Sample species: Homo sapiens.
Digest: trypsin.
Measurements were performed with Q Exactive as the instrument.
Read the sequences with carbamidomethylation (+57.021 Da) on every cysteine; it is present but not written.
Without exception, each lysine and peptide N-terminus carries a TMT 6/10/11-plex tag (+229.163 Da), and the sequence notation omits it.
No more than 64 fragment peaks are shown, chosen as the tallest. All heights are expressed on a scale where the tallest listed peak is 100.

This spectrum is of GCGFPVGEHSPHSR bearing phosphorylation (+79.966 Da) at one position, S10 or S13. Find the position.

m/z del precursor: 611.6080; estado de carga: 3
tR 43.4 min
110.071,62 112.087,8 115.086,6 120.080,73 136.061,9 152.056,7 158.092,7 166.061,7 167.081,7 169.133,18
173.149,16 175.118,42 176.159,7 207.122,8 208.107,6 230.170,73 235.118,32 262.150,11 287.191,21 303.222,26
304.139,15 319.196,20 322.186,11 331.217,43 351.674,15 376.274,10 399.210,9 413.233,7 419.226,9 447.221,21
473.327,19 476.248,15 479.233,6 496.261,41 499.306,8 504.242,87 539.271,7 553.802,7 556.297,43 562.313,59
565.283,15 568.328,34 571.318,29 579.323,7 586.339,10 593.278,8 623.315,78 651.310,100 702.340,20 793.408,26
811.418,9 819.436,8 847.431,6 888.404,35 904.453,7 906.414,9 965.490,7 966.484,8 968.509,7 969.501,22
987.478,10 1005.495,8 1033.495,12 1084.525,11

Placement on S10 fits y2 at 262.150, y3 at 399.210 and y4 at 496.261; placement on S13 does not. The modification sits at S10, so the peptide is GCGFPVGEHS(ph)PHSR.

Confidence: high, 99%
Peak assignments: y1 +R at 175.118; y2 +S at 262.150; y3 +H at 399.210; y4 +P at 496.261; b1 +G at 287.191; b2 +C at 447.221; b3 +G at 504.242; b4 +F at 651.310; b6 +PV at 847.431; b7 +G at 904.453; b8 +E at 1033.495; y1-NH3 at 158.092; y4-NH3 at 479.233; y5-H3PO4 at 565.283; y6-H3PO4 at 702.340; y6-H3PO4(2+) at 351.674; y8-H3PO4 at 888.404; y9-H3PO4 at 987.478; y10-H3PO4 at 1084.525; a2 at 419.226; a3 at 476.248; a4 at 623.315; a6 at 819.436; a8 at 1005.495; PH-CO internal at 207.122; PH internal at 235.118; Imm-H at 110.071; Imm-R-NH3 at 112.087; Imm-F at 120.080; whole tag at 230.170